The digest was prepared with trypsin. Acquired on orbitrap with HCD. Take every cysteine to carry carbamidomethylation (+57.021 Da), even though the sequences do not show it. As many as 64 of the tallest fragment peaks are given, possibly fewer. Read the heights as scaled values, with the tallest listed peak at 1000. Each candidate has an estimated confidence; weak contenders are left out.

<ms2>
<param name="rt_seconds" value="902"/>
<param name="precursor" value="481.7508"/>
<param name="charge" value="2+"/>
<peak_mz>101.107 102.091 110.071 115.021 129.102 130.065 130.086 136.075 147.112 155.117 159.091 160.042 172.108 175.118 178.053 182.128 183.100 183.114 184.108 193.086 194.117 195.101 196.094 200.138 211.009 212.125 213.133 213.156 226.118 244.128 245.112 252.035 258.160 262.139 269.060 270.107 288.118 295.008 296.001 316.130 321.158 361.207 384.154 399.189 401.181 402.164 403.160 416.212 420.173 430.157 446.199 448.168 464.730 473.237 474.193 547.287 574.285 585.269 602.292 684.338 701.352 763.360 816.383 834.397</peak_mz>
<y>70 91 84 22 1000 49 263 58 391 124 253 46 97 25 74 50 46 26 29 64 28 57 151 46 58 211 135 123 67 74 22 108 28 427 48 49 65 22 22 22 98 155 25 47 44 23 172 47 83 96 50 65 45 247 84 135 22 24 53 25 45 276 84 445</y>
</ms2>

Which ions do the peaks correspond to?
101.107 (a1), 129.102 (y1-18), 130.086 (y1-17), 147.112 (y1), 159.091 (W immonium), 182.128 (b2-18), 183.114 (b2-17), 200.138 (b2), 244.128 (y2-18), 245.112 (y2-17), 262.139 (y2), 270.107 (internal ASE-18), 288.118 (internal ASE), 316.130 (internal EW), 361.207 (y3), 399.189 (b4-17), 401.181 (internal WVD), 403.160 (internal SEW), 416.212 (b4), 473.237 (parent-17^2), 547.287 (y4), 585.269 (b5-17), 602.292 (b5), 684.338 (b6-17), 701.352 (b6), 763.360 (y6), 816.383 (b7), 834.397 (y7)

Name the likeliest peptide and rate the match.
  KASEWVDK - almost certain, 99%

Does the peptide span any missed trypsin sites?
1 missed, following K1.

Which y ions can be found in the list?
y1, y2, y3, y4, y6 and y7.

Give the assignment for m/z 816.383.
m/z 816.383 = b7; the first 7 residues (KASEWVD), charge 1+.

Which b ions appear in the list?
b2, b4, b5, b6 and b7.